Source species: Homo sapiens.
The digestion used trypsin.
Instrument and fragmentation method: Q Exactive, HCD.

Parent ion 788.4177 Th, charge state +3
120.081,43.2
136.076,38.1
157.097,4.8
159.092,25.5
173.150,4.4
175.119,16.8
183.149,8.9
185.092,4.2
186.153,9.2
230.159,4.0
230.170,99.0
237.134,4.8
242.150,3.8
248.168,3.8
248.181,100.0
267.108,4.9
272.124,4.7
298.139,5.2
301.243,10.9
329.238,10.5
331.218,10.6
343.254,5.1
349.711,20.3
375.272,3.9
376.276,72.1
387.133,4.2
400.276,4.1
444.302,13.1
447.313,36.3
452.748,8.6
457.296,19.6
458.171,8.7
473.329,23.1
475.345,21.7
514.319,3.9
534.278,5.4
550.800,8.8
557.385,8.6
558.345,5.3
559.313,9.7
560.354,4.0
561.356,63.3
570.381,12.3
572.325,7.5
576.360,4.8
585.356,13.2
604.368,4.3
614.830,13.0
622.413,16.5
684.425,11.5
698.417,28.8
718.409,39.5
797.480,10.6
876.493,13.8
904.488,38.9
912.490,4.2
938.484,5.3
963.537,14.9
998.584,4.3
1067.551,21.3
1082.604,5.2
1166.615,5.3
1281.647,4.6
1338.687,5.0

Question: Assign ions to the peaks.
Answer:
376.276	y1 +K(tmt)
447.313	y2 +A
561.356	y3 +N
698.417	y4 +H
349.711	y4²⁺
797.480	y5 +V
329.238	b1 +(tmt)-V
457.296	b2 +Q
604.368	b3 +F
718.409	b4 +N
904.488	b5 +W
1067.551	b6 +Y
1166.615	b7 +V
1281.647	b8 +D
301.243	a1
876.493	a5
157.097	GV internal
237.134	VH internal
272.124	VDG internal
120.081	imm(F)
136.076	imm(Y)
159.092	imm(W)
230.170	cleaved tag

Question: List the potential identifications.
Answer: (tmt)-VQFNWYVDGVEVHNAK(tmt) 90%

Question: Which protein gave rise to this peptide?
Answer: Immunoglobulin heavy constant gamma 2 (IGHG2, P01859), residues 152 to 167; number of other genes with the same peptide: 1.

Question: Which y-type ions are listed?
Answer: y1, y2, y3, y4 and y5.